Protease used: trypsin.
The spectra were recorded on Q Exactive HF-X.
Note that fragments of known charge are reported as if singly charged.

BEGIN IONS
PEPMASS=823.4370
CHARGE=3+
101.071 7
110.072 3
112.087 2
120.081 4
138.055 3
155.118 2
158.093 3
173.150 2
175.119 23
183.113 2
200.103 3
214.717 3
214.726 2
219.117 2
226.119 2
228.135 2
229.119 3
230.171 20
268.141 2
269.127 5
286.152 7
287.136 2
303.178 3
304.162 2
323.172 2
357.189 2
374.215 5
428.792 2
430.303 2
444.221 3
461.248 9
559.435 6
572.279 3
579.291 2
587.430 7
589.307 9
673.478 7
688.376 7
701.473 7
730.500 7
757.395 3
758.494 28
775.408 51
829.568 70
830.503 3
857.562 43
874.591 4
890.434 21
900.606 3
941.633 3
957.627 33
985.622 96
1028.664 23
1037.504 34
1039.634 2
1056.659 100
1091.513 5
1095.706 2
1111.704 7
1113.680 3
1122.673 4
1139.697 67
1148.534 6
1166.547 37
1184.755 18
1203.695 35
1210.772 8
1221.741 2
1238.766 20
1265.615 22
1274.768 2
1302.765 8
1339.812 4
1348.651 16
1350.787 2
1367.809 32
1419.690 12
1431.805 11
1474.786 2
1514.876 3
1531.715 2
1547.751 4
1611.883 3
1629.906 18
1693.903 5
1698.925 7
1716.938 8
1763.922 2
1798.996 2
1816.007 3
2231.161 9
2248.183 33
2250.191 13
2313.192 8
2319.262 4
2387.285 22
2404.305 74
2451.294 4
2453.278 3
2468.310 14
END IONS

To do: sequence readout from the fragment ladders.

Precursor at m/z 823.4370 and 3+, hence neutral mass 2467.289 Da.

y ions read from the C-terminal end; the starting point is water plus a proton (19.018):
y1 175.119: +156.101 = R
y2 303.178: +128.059 = Q
y3 374.215: +71.037 = A
y4 461.248: +87.033 = S
y5 589.307: +128.059 = Q
y6 688.376: +99.069 = V
y7 775.408: +87.032 = S
y8 890.434: +115.026 = D
y9 1037.504: +147.070 = F
y10 1166.547: +129.043 = E
y11 1265.615: +99.068 = V
Gap between the last y ion and the whole peptide (MH+): 1202.68 = residues left unassigned

Series: b; read from: N-terminus; start: a proton (1.007):
b1 587.430: +586.423 = K(+229.16) with the terminal +229.16
b2 701.473: +114.043 = N
b3 758.494: +57.021 = G
b4 857.562: +99.068 = V
b5 985.622: +128.060 = Q
b6 1056.659: +71.037 = A
b7 1203.695: +147.036 = M(+15.99)
b8 1302.765: +99.070 = V
b9 1431.805: +129.040 = E
b11 1693.903: +262.098 = possibly D + F, or M + M (order not shown)

It matches [TMT6plex]-K[TMT6plex]NGVQAM[Oxidation]VEFDSVQSAQR, which is 2467.290 Da by calculation.

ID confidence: confident
Ion assignments: imm Q at 101.071, imm R-NH3 at 112.087, imm F at 120.081, y1-NH3 at 158.093, y1 at 175.119, int(QA) at 200.103, int(VQ) at 228.135, int(VE) at 229.119, intact tag at 230.171, int(QSA-H2O) at 269.127, y2-NH3 at 286.152, int(QSA) at 287.136, y2 at 303.178, y3-NH3 at 357.189, y3 at 374.215, y4-NH3 at 444.221, y4 at 461.248, a1 at 559.435, y5-NH3 at 572.279, b1 at 587.430, y5 at 589.307, a2 at 673.478, y6 at 688.376, b2 at 701.473, a3 at 730.500, y7-H2O at 757.395, b3 at 758.494, y7 at 775.408, a4 at 829.568, b4 at 857.562, y8 at 890.434, a5 at 957.627, b5 at 985.622, a6 at 1028.664, y9 at 1037.504, b6-NH3 at 1039.634, b6 at 1056.659, b7-CH4SO at 1139.697, y10-H2O at 1148.534, y10 at 1166.547, b7 at 1203.695, b8-CH4SO at 1238.766, y11 at 1265.615, a8 at 1274.768, b8 at 1302.765, y12-CH4SO at 1348.651, b9-CH4SO at 1367.809, y13-CH4SO at 1419.690, b9 at 1431.805, b10-CH4SO at 1514.876, y14-CH4SO at 1547.751, b11-CH4SO at 1629.906, b11 at 1693.903, b12-CH4SO at 1716.938, b12-NH3 at 1763.922, b13-CH4SO at 1816.007, prec at 2468.310